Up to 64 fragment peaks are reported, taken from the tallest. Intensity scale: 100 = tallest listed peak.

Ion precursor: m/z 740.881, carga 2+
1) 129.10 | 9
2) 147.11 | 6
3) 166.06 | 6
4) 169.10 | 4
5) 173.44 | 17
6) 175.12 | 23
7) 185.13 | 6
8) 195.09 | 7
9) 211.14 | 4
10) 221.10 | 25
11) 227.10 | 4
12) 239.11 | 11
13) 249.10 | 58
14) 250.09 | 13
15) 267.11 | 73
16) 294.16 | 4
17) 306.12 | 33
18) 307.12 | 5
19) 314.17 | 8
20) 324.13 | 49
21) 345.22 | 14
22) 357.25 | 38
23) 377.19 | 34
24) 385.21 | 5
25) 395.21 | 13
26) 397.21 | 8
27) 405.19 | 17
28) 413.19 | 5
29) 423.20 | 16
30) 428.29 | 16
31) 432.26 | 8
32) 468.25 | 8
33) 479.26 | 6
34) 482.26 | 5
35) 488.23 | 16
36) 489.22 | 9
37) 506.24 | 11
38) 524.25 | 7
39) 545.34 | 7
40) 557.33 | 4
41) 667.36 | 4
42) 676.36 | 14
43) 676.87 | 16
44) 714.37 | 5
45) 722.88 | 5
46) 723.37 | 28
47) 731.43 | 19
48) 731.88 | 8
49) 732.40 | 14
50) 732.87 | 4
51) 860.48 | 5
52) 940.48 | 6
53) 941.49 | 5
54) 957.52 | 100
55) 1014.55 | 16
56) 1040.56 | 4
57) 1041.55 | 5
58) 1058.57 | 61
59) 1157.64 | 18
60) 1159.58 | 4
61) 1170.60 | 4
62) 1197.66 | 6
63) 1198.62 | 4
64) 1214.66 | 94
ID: EHGVTPEWIKER (high, 99%)
Modifications: none | Calculated mass: 1479.7470 Da | From protein: Acetyl-CoA C-acetyltransferase (atoB, D5RE94) | Residues: 334-345
Fragment assignments: {"175.12": "y_1", "227.10": "internal PE", "239.11": "a_2", "249.10": "b_2-H2O", "267.11": "b_2", "294.16": "internal HGV", "306.12": "b_3-H2O", "324.13": "b_3", "395.21": "a_4", "405.19": "b_4-H2O", "413.19": "internal PEW", "423.20": "b_4", "432.26": "y_3", "479.26": "y_7++", "506.24": "b_5-H2O", "524.25": "b_5", "545.34": "y_4", "667.36": "y_11-H2O++", "676.36": "y_11++", "676.87": "y_11++ iso1", "731.43": "y_5", "731.88": "prec-H2O++", "860.48": "y_6", "957.52": "y_7", "1040.56": "y_8-H2O", "1041.55": "y_8-NH3", "1058.57": "y_8", "1157.64": "y_9", "1159.58": "b_10-H2O", "1214.66": "y_10"}

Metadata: Taxonomy: Fusobacterium nucleatum subsp. nucleatum ATCC 23726. Sample conditions: strain: ATCC 23726. Proteolytic enzyme: trypsin. Measured on Orbitrap Fusion (HCD).